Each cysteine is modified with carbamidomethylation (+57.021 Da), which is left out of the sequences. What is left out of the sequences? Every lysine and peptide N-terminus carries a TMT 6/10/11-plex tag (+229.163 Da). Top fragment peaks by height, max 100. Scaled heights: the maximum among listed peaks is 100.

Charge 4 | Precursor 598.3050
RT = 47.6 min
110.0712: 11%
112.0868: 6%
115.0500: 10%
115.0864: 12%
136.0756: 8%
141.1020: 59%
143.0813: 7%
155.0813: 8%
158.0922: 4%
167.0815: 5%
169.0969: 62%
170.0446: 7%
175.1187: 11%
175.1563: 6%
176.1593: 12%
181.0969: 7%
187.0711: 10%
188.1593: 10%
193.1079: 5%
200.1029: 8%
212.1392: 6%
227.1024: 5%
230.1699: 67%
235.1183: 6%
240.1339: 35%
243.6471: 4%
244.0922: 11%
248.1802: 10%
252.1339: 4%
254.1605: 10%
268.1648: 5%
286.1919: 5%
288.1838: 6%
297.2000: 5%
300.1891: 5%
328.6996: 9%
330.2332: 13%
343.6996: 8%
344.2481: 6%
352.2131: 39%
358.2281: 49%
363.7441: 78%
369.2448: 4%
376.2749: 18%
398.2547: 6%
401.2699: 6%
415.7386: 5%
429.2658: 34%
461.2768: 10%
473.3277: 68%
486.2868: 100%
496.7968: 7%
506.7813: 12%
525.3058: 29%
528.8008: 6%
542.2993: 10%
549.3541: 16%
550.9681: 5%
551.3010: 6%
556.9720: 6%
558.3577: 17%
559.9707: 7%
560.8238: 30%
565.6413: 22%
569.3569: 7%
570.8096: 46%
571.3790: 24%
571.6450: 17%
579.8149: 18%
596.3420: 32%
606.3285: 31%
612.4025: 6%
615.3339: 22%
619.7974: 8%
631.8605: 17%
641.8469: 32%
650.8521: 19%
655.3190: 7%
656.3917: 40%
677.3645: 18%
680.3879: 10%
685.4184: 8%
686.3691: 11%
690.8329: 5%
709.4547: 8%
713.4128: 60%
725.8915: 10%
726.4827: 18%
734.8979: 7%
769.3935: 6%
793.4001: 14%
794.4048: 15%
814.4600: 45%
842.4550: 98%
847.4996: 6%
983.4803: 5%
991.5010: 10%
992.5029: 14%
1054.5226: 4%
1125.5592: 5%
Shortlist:
* QAGIGGEPAAAGAGCS[Phospho]PRPK (prob. 0.99)
Mods: phosphorylation on S16
Calculated monoisotopic mass: 2389.1979 Da
Error: -2.9 ppm
Intensity explained: 64%
Backbone bonds with an ion: 12 of 19
Stretches of unproven order: I4-G5, P8-A9, G12-S16, P17-R18
Peak annotations: 112.0868 imm R-NH3 | 115.0500 int GG | 115.0864 int AA-CO | 141.1020 int PA-CO | 143.0813 int AA | 169.0969 int PA | 187.0711 int GE | 200.1029 int AAG | 227.1024 int EP | 230.1699 cleaved tag | 240.1339 int PAA | 244.0922 int GGE | 254.1605 int PR | 330.2332 a1 | 358.2281 b1 | 363.7441 y4^2 | 376.2749 y1 | 398.2547 y5-H3PO4^2 | 401.2699 a2 | 429.2658 b2 | 473.3277 y2 | 486.2868 b3 | 506.7813 y7-H3PO4^2 | 542.2993 y8-H3PO4^2 | 570.8096 y9-H3PO4^2 | 606.3285 y10-H3PO4^2 | 612.4025 y3-NH3 | 619.7974 y9^2 | 641.8469 y11-H3PO4^2 | 655.3190 y10^2 | 656.3917 b5 | 677.3645 y12-H3PO4^2 | 685.4184 a6 | 690.8329 y11^2 | 709.4547 y4-NH3 | 713.4128 b6 | 725.8915 y13-H3PO4^2 | 726.4827 y4 | 814.4600 a7 | 842.4550 b7

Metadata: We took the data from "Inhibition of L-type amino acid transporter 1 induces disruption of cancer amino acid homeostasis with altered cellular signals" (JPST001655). The sample was taken from Homo sapiens. Phosphoproteomics of three human biliary tract cancer cell lines treated briefly with the LAT1 inhibitor JPH203 versus untreated controls. Cells were treated for 15 or 30 minutes to find immediate phosphorylation signaling changes. The protease used was trypsin. MS instrument: Q Exactive.